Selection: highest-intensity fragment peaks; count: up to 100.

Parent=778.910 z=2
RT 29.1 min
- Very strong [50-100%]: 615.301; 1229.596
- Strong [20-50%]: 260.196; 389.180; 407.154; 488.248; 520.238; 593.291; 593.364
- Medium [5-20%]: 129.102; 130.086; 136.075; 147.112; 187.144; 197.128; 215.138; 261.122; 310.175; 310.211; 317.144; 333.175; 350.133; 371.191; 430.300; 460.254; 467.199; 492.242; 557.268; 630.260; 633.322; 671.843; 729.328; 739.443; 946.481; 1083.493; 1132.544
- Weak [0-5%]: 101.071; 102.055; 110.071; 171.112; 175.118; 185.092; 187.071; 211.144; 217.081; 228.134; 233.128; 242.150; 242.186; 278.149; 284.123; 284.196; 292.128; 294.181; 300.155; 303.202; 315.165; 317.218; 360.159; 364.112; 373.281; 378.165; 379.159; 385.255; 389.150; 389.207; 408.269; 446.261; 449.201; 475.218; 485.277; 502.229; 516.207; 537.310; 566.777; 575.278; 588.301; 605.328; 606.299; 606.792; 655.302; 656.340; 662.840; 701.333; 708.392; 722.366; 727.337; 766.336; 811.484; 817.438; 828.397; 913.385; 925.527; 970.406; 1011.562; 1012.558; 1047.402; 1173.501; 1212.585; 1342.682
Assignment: ITLPGEENKEEGLK (prob. 99%)
Elemental formula: C67H113N17O25
Calculated monoisotopic mass: 1555.8094 Da
Explained intensity: 40%
Bond coverage: 10 of 13
Protein match: Lethal(2) giant larvae protein homolog 1-like isoform X1 (LOC116296285, A0A6P8I5D4)
Protein positions: 735-748
Neutral mass: 1555.805 Da
Peaks accounted for: 615.301 [y(11)^2], 1229.596 [y(11)], 260.196 [y(2)], 671.843 [y(12)^2], 197.128 [b(2)-18], 147.112 [y(1)], 215.138 [b(2)], 129.102 [y(1)-18], 310.211 [b(3)-18], 1132.544 [y(10)], 187.144 [a(2)], 130.086 [y(1)-17], 946.481 [y(8)], 317.218 [y(3)], 566.777 [y(10)^2], 722.366 [y(13)^2], 606.299 [y(11)-18^2], 817.438 [y(7)], 1342.682 [y(12)], 655.302 [int. PGEENK], 102.055 [immonium E], 242.186 [y(2)-18], 284.123 [int. PGE], 446.261 [y(4)], 606.792 [y(11)-17^2], 300.155 [int. EGL], 662.840 [y(12)-18^2]

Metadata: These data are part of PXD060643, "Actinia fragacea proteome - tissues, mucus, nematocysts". Taxon: Actinia fragacea. Conditions of this sample: extract: SDT buffer protein extract, trypsin digest. Digestion: trypsin. Measurements were performed with Q Exactive HF as the instrument.